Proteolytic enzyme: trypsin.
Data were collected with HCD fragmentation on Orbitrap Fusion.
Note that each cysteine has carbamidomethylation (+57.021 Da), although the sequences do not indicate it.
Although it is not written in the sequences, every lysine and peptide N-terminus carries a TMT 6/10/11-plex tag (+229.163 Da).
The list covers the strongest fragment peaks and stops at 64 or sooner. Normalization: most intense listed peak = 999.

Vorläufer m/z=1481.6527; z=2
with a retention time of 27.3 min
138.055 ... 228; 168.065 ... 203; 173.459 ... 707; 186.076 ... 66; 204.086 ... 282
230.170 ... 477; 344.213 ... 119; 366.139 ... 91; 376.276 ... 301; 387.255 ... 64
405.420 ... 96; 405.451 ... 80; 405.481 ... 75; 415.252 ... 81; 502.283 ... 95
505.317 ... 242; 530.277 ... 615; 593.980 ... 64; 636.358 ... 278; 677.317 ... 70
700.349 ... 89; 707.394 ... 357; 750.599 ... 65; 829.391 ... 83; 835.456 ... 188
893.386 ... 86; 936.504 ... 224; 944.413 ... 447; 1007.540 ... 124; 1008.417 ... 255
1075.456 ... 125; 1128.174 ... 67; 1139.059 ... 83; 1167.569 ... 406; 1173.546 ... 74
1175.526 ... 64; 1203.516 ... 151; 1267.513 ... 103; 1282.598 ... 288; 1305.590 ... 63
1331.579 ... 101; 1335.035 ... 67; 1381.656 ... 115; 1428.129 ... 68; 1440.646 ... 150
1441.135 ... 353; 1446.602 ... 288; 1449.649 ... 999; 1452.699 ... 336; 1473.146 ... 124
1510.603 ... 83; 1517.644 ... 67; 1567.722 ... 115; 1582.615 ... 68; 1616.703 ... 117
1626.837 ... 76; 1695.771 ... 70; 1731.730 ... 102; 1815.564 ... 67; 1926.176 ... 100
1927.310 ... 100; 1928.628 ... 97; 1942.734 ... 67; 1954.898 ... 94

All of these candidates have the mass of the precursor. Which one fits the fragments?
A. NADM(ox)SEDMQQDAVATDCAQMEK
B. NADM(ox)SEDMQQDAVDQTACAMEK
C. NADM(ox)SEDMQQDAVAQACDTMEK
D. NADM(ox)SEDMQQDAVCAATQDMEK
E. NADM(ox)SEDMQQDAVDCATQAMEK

E = NADM(ox)SEDMQQDAVDCATQAMEK. The counts of b and y ions that match are 18 for A, 19 for B, 17 for C, 17 for D and 22 for E.

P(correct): 99%
Fragment ions:
- 230.170: tag ion
- 344.213: b1
- 376.276: y1
- 387.255: a2
- 415.252: b2
- 502.283: a3
- 505.317: y2
- 530.277: b3
- 636.358: y3
- 677.317: b4
- 700.349: b5-CH4SO
- 707.394: y4
- 829.391: b6-CH4SO
- 835.456: y5
- 893.386: b6
- 936.504: y6
- 944.413: b7-CH4SO
- 1007.540: y7
- 1008.417: b7
- 1075.456: b8-CH4SO
- 1167.569: y8
- 1203.516: b9-CH4SO
- 1267.513: b9
- 1282.598: y9
- 1331.579: b10-CH4SO
- 1381.656: y10
- 1446.602: b11-CH4SO
- 1449.649: precursor-CH4SO++
- 1452.699: y11
- 1473.146: precursor-NH3++
- 1510.603: b11
- 1517.644: b12-CH4SO
- 1567.722: y12
- 1616.703: b13-CH4SO
- 1695.771: y13
- 1731.730: b14-CH4SO
- 1954.898: y15